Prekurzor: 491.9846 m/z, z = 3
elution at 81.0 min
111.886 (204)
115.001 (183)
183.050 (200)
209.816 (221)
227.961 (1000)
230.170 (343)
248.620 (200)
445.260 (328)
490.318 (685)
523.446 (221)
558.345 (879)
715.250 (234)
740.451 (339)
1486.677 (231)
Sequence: (+229.16)-TNLISLLNK(+229.16)
Reliability: 90%
Lower-ranked matches: none found
Mods: a TMT 6/10/11-plex tag on the N-terminus and a TMT 6/10/11-plex tag on K9; Calculated monoisotopic mass: 1472.9332 Da; Explained intensity: 49%; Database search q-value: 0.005; Measured neutral mass: 1472.932 Da; Residues the ladder does not order: T1-N2, I4-L7, N8-K9
Labelled peaks: [(558.345, "b3+"), (490.318, "y2+"), (230.170, "tag ion"), (740.451, "b5-H2O+"), (445.260, "b2+")]

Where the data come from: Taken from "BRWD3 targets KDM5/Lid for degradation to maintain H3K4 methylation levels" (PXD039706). organism=Drosophila melanogaster. Experimental condition: material: embryos; time: 18-24 h after egg laying; extract: anti-HA immunoprecipitation; mixed conditions: BRWD3-HA IP and Oregon-R control IP, 3 replicates each. The protein sample was treated with trypsin for digestion. MS2 spectra: HCD, acquired on Orbitrap Fusion.